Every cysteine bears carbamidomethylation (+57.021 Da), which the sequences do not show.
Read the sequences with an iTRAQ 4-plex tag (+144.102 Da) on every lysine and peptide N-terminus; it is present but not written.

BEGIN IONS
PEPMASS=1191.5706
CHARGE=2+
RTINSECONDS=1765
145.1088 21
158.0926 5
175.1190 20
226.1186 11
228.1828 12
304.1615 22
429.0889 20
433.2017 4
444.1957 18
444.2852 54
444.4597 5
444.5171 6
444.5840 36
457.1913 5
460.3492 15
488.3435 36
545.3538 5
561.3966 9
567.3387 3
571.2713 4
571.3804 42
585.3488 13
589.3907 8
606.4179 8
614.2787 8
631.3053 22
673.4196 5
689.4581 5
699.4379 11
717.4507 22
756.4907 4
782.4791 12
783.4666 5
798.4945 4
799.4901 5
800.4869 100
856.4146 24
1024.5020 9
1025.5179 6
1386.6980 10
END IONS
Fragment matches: 145.1088 [tag ion], 158.0926 [y1-NH3+], 175.1190 [y1+], 226.1186 [int PQ], 304.1615 [y2+], 433.2017 [y3+], 457.1913 [int PTEE], 460.3492 [a2+], 488.3435 [b2+], 561.3966 [a3+], 571.3804 [b3-H2O+], 589.3907 [b3+], 614.2787 [y5-NH3+], 631.3053 [y5+], 689.4581 [a4+], 699.4379 [b4-H2O+], 717.4507 [b4+], 800.4869 [b5-H3PO4+], 856.4146 [y7+], 1024.5020 [y9+], 1025.5179 [y9+ 13C], 1386.6980 [y13-H3PO4+]
Sequence: AKTQT(ph)PPVS(ph)PAPQPTEER
Confidence in the match: confident
Theoretical neutral mass: 2381.1273 Da
Error: -0.3 ppm
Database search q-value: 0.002
Species: Homo sapiens
Neutral mass: 2381.127 Da

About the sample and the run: Source organism: Homo sapiens. Recorded for this sample: strain: HCT116; material: cells; extract: IMAC phosphopeptide enrichment; itraq mix: metastatic clone (116, 117) and non-metastatic parent clone (114, 115). Digestion enzyme: trypsin. Instrument of acquisition: LTQ Orbitrap Velos.